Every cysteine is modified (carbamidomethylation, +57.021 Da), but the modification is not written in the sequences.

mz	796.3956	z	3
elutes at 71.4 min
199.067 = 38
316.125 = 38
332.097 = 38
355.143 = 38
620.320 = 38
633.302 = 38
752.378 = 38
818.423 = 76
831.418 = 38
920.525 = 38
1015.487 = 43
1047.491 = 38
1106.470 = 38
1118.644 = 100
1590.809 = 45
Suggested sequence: YEGSLTTPPCYPTVLWTVFR - 60%; or none of these - 40%
Fragment assignments: 355.14 (internal-PPC), 818.42 (y13++), 920.53 (y7+), 1106.47 (b10+), 1118.64 (y9+)

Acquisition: Species of origin: Mus musculus. The protein sample was treated with trypsin for digestion. Instrument used: TripleTOF 5600.